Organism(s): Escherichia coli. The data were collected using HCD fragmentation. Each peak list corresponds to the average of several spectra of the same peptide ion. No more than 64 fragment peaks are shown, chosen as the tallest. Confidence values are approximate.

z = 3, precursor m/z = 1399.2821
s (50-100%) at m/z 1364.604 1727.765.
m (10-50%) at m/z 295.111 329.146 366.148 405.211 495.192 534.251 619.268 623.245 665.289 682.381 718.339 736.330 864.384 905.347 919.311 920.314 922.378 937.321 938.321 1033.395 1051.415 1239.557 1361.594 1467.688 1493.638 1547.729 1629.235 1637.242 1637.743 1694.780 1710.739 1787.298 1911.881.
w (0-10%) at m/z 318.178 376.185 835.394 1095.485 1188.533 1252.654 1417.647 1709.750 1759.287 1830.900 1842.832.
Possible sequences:
* MYAEQGGANPDQVLNMTWN(deam)YAIPHEPSSEEVAMESNGK [fairly high, 90%]
* MYAEQGGANPDQVLN(deam)MTWNYAIPHEPSSEEVAMESNGK [very low, 10%]
Localization is not certain.
Modifications: deamidation on N19
Explained intensity: 70%
Bond coverage: 20 of 37
From protein: Formate dehydrogenase-O major subunit (fdoG, P32176)
Protein positions: 663-700
Taxon: Escherichia coli
Stretches of unproven order: M1-Y2, G6-A8, P10-Q12, L14-T17, N19-Y20, A21-I22, P23-H24, P26-E30, N36-K38
Peak labels, taking the likeliest candidate: 295.111 (b2) | 318.178 (y3) | 329.146 (int AEQ) | 366.148 (b3) | 405.211 (y4) | 495.192 (b4) | 534.251 (y5) | 623.245 (b5) | 665.289 (y6) | 736.330 (y7) | 835.394 (y8) | 864.384 (y16^2) | 905.347 (b9-17) | 922.378 (b9) | 1095.485 (y20^2) | 1188.533 (y21^2) | 1361.594 (b13) | 1364.604 (y13) | 1467.688 (y26^2) | 1493.638 (y14) | 1629.235 (y29-17^2) | 1637.743 (y29^2) | 1694.780 (y30^2) | 1709.750 (y16-18) | 1710.739 (y16-17) | 1727.765 (y16) | 1787.298 (y33^2) | 1842.832 (y34-17^2) | 1911.881 (y18)